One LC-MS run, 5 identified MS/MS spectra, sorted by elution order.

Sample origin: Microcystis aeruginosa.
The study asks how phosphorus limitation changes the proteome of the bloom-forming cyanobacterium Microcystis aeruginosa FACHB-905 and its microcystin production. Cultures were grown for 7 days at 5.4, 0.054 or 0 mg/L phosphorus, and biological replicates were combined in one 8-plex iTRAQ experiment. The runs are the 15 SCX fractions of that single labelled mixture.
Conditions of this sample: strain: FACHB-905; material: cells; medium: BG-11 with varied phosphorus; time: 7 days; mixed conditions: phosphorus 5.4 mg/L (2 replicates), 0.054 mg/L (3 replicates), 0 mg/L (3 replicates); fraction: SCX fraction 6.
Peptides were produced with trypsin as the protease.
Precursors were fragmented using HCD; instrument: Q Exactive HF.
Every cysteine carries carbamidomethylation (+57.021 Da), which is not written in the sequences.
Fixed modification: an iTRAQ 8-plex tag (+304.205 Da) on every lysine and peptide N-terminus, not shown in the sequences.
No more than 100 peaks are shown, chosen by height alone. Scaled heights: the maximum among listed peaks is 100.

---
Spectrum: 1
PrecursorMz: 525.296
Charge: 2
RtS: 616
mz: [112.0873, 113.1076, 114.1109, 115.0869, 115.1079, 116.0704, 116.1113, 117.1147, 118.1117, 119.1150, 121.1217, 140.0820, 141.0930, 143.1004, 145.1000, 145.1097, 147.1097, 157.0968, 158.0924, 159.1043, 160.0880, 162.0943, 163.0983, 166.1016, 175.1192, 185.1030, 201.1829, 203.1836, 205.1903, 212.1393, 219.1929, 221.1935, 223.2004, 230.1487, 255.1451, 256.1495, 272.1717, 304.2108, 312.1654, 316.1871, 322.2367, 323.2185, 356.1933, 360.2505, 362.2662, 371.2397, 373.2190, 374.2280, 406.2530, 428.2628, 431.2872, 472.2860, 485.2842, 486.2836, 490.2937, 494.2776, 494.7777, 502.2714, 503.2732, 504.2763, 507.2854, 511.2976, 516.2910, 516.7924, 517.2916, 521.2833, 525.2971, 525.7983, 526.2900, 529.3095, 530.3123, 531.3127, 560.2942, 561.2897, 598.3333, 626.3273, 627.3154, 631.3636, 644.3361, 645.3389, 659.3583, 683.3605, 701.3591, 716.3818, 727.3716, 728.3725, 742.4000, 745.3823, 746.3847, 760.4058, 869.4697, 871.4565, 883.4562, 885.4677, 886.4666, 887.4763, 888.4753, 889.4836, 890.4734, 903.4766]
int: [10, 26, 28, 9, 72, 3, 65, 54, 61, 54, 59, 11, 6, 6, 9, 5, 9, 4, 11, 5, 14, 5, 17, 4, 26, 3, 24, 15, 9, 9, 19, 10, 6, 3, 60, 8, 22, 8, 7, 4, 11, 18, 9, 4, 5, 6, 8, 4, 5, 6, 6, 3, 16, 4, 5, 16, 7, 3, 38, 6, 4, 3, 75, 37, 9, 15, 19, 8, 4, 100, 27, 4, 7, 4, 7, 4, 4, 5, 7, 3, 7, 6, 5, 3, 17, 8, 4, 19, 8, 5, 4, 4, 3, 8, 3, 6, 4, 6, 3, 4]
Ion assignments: 175.1192 = y(1) +R, 272.1717 = y(2) +P, 373.2190 = y(3) +T, 472.2860 = y(4) +V, 529.3095 = y(5) +G, 644.3361 = y(6) +N(+0.98), 406.2530 = b(1) +T, 521.2833 = b(2) +N(+0.98), 158.0924 = y(1)-17, 255.1451 = y(2)-17, 356.1933 = y(3)-17, 511.2976 = y(5)-18, 626.3273 = y(6)-18, 627.3154 = y(6)-17, 503.2732 = b(2)-18, 560.2942 = b(3)-18, 561.2897 = b(3)-17, 659.3583 = b(4)-18, 760.4058 = b(5)-18, 516.2910 = prec-18^2+, 525.2971 = prec^2+, 157.0968 = GV internal, 112.0873 = imm. R-17, 113.1076 = tag reporter, 114.1109 = tag reporter, 115.1079 = tag reporter, 116.1113 = tag reporter, 117.1147 = tag reporter, 118.1117 = tag reporter, 119.1150 = tag reporter, 121.1217 = tag reporter, 256.1495 = y(2)-17 isotope, 504.2763 = b(2)-18 isotope, 516.7924 = prec-18^2+ isotope, 517.2916 = prec-18^2+ 2nd isotope, 525.7983 = prec^2+ isotope, 530.3123 = y(5) isotope, 531.3127 = y(5) 2nd isotope, 645.3389 = y(6) isotope
Best candidate: TN(+0.98)GVTPR - 0.99

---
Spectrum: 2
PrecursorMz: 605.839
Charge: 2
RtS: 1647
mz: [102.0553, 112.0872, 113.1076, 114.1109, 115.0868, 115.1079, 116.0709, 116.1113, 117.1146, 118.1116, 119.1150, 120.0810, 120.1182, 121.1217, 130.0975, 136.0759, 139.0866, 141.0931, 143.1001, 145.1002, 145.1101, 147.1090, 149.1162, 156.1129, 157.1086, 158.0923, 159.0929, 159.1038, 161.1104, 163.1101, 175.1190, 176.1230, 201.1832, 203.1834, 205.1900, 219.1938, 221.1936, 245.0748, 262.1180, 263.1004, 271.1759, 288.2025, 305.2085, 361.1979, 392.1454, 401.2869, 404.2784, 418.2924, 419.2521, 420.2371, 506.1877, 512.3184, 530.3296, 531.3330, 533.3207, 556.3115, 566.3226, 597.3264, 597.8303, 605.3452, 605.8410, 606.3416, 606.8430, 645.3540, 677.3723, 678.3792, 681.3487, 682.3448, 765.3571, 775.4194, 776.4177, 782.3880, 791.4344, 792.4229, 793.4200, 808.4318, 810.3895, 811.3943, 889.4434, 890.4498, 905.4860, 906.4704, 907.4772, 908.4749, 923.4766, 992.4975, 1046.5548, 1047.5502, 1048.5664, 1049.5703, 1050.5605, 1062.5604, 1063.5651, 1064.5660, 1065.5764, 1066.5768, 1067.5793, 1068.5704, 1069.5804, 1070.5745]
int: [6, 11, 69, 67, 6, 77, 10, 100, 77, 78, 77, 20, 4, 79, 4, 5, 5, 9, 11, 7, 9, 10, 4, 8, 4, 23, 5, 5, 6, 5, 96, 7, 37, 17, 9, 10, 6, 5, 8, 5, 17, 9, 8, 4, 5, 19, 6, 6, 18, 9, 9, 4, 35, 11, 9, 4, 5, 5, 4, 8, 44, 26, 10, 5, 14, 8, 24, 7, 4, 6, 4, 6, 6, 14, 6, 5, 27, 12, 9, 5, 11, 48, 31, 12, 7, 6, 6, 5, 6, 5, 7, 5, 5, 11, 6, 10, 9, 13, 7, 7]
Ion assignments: 175.1190 = y(1) +R, 288.2025 = y(2) +L, 401.2869 = y(3) +I, 530.3296 = y(4) +E, 645.3540 = y(5) +N(+0.98), 792.4229 = y(6) +F, 419.2521 = b(1) +N, 566.3226 = b(2) +F, 681.3487 = b(3) +N(+0.98), 810.3895 = b(4) +E, 923.4766 = b(5) +I, 157.1086 = y(1)-18, 158.0923 = y(1)-17, 271.1759 = y(2)-17, 512.3184 = y(4)-18, 597.3264 = prec-17^2+, 605.8410 = prec^2+, 392.1454 = FN(+0.98)E internal, 102.0553 = imm. E, 112.0872 = imm. R-17, 113.1076 = tag reporter, 114.1109 = tag reporter, 115.1079 = tag reporter, 116.1113 = tag reporter, 117.1146 = tag reporter, 118.1116 = tag reporter, 119.1150 = tag reporter, 120.1182 = tag reporter, 121.1217 = tag reporter, 176.1230 = y(1) isotope, 531.3330 = y(4) isotope, 597.8303 = prec-17^2+ isotope, 606.3416 = prec^2+ isotope, 606.8430 = prec^2+ 2nd isotope, 793.4200 = y(6) isotope, 811.3943 = b(4) isotope
Best candidate: NFN(+0.98)EILR - 0.90 or NFN(+0.98)ELLR - 0.05
Mass alone cannot separate the I and L versions.

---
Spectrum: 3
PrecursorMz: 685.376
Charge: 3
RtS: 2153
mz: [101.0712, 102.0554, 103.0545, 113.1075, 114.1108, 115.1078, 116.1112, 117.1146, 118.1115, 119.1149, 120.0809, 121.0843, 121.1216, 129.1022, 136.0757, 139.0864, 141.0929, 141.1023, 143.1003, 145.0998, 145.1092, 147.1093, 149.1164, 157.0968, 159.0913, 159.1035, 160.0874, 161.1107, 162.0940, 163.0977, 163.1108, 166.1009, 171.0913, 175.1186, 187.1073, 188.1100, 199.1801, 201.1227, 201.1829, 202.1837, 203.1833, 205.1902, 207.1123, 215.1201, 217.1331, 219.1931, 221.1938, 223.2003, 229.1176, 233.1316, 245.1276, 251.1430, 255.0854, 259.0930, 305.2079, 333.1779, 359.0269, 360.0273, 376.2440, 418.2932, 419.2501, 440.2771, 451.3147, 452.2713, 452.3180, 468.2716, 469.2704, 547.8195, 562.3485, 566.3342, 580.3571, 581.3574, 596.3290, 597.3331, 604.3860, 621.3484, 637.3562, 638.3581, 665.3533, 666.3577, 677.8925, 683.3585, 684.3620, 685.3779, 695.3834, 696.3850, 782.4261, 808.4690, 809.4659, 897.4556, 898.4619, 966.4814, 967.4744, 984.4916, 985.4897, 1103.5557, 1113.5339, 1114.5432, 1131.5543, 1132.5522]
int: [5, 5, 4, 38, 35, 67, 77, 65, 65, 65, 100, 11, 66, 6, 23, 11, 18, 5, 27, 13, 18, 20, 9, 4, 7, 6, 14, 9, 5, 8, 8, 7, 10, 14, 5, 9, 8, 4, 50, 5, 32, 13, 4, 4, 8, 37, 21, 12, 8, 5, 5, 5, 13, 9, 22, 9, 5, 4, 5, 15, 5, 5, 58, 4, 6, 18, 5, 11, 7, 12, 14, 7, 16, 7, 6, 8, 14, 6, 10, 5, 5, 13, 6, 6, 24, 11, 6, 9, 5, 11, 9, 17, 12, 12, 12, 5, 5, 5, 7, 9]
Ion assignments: 451.3147 = y(1) +K, 580.3571 = y(2) +E, 695.3834 = y(3) +D, 808.4690 = y(4) +I, 468.2716 = b(1) +Y, 596.3290 = b(2) +Q, 683.3585 = b(3) +S, 782.4261 = b(4) +V, 897.4556 = b(5) +D, 984.4916 = b(6) +S, 1131.5543 = b(7) +F, 562.3485 = y(2)-18, 452.2713 = y(5)-18^2+, 665.3533 = b(3)-18, 966.4814 = b(6)-18, 1113.5339 = b(7)-18, 440.2771 = a(1), 1103.5557 = a(7), 101.0712 = imm. Q, 102.0554 = imm. E, 136.0757 = imm. Y, 305.2079 = tag ion, 113.1075 = tag reporter, 114.1108 = tag reporter, 115.1078 = tag reporter, 116.1112 = tag reporter, 117.1146 = tag reporter, 118.1115 = tag reporter, 119.1149 = tag reporter, 121.1216 = tag reporter, 452.3180 = y(1) isotope, 469.2704 = b(1) isotope, 581.3574 = y(2) isotope, 597.3331 = b(2) isotope, 666.3577 = b(3)-18 isotope, 684.3620 = b(3) isotope, 696.3850 = y(3) isotope, 809.4659 = y(4) isotope, 898.4619 = b(5) isotope, 985.4897 = b(6) isotope, 1114.5432 = b(7)-18 isotope, 1132.5522 = b(7) isotope
Best candidate: YQSVDSFLIDEK at M+2 - 0.99

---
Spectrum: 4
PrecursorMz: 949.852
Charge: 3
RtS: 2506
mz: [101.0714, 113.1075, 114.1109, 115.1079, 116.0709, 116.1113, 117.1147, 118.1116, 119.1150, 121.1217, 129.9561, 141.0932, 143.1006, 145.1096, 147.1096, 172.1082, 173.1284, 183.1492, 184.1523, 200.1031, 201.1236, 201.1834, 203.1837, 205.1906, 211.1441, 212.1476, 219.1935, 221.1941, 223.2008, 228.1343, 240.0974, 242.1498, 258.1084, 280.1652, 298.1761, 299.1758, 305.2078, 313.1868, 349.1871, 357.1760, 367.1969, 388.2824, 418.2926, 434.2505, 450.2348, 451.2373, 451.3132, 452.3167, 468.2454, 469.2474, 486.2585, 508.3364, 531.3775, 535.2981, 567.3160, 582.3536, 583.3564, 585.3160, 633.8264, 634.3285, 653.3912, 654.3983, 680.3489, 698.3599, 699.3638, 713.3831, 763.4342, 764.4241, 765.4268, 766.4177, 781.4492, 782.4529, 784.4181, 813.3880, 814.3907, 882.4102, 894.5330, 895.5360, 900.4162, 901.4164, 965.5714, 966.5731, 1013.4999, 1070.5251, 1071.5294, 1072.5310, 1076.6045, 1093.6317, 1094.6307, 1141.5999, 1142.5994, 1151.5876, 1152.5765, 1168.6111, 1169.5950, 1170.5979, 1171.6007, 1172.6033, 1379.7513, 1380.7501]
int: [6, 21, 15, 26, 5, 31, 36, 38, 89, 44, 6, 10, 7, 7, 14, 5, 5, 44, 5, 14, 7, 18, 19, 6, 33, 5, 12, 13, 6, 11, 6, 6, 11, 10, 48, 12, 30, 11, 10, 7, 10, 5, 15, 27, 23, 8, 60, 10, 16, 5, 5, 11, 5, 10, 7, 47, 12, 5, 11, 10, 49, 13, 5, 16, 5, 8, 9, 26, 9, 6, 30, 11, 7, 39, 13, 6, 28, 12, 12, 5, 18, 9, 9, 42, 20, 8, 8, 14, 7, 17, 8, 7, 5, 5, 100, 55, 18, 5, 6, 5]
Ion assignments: 451.3132 = y(1) +K, 582.3536 = y(2) +M, 653.3912 = y(3) +A, 781.4492 = y(4) +Q, 894.5330 = y(5) +I, 965.5714 = y(6) +A, 1093.6317 = y(7) +Q, 434.2505 = b(1) +E, 535.2981 = b(2) +T, 698.3599 = b(3) +Y, 813.3880 = b(4) +N(+0.98), 900.4162 = b(5) +S, 1013.4999 = b(6) +L, 1070.5251 = b(7) +G, 1169.5950 = b(8) +V, 763.4342 = y(4)-18, 764.4241 = y(4)-17, 1076.6045 = y(7)-17, 680.3489 = b(3)-18, 882.4102 = b(5)-18, 1151.5876 = b(8)-18, 1152.5765 = b(8)-17, 1141.5999 = a(8), 172.1082 = QA-28 internal, 173.1284 = SL-28 internal, 183.1492 = PI-28 internal, 200.1031 = QA internal, 201.1236 = SL internal, 211.1441 = PI internal, 228.1343 = VQ internal, 242.1498 = IQ internal, 280.1652 = PIS-18 internal, 298.1761 = PIS internal, 313.1868 = QAI internal, 585.3160 = PISSTV internal, 101.0714 = imm. Q, 305.2078 = tag ion, 113.1075 = tag reporter, 114.1109 = tag reporter, 115.1079 = tag reporter, 116.1113 = tag reporter, 117.1147 = tag reporter, 118.1116 = tag reporter, 119.1150 = tag reporter, 121.1217 = tag reporter, 184.1523 = PI-28 internal isotope, 212.1476 = PI internal isotope, 452.3167 = y(1) isotope, 583.3564 = y(2) isotope, 654.3983 = y(3) isotope, 699.3638 = b(3) isotope, 765.4268 = y(4)-17 isotope, 782.4529 = y(4) isotope, 814.3907 = b(4) isotope, 895.5360 = y(5) isotope, 901.4164 = b(5) isotope, 966.5731 = y(6) isotope, 1071.5294 = b(7) isotope, 1072.5310 = b(7) 2nd isotope, 1094.6307 = y(7) isotope, 1142.5994 = a(8) isotope, 1170.5979 = b(8) isotope, 1171.6007 = b(8) 2nd isotope, 1172.6033 = b(8) 3rd isotope
Best candidate: ETYN(+0.98)SLGVPISSTVQAIQAMK at M+1 - 0.90

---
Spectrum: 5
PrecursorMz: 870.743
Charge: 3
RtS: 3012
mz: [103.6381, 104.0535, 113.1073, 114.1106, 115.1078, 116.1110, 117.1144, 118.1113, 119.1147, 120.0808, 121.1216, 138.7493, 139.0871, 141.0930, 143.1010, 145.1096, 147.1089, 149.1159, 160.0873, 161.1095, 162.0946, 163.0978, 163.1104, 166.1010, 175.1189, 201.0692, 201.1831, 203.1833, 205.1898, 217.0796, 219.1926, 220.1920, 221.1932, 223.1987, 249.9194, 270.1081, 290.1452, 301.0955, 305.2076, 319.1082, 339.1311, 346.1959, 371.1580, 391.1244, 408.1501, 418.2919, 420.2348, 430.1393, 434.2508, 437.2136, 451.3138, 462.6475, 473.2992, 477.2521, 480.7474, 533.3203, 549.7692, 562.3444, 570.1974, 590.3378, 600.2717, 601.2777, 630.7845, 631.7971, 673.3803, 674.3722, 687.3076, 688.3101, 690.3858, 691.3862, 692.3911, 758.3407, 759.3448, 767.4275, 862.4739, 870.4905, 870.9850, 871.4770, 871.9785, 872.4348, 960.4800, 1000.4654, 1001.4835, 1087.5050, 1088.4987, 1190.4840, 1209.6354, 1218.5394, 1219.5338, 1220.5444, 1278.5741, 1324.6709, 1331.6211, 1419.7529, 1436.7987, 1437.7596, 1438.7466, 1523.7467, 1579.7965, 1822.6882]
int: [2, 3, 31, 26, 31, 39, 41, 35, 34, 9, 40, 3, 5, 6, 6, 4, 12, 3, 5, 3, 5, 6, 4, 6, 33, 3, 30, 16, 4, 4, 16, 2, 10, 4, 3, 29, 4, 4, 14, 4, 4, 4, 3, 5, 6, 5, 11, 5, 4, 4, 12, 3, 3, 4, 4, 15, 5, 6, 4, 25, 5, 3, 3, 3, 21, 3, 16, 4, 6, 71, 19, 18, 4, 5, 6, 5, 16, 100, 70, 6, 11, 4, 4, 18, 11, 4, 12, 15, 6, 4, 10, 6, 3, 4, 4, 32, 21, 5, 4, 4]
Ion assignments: 175.1189 = y(1) +R, 290.1452 = y(2) +D, 437.2136 = y(3) +F, 600.2717 = y(4) +Y, 687.3076 = y(5) +S, 758.3407 = y(6) +A, 1000.4654 = y(8) +EI, 1087.5050 = y(9) +S, 1218.5394 = y(10) +M, 1331.6211 = y(11) +L, 420.2348 = b(1) +N(+0.98), 477.2521 = b(2) +G, 590.3378 = b(3) +I, 691.3862 = b(4) +T, 960.4800 = b(7) +PGD, 1278.5741 = b(10) +CSA, 371.1580 = y(6)-17^2+, 673.3803 = b(4)-18, 674.3722 = b(4)-17, 562.3444 = a(3), 217.0796 = SE internal, 270.1081 = PGD internal, 104.0535 = imm. M, 305.2076 = tag ion, 113.1073 = tag reporter, 114.1106 = tag reporter, 115.1078 = tag reporter, 116.1110 = tag reporter, 117.1144 = tag reporter, 118.1113 = tag reporter, 119.1147 = tag reporter, 121.1216 = tag reporter, 601.2777 = y(4) isotope, 688.3101 = y(5) isotope, 692.3911 = b(4) isotope, 759.3448 = y(6) isotope, 1088.4987 = y(9) isotope, 1219.5338 = y(10) isotope, 1220.5444 = y(10) 2nd isotope
Best candidate: N(+0.98)GITPGDCSALMSEIASYFDR at M+1 - 0.90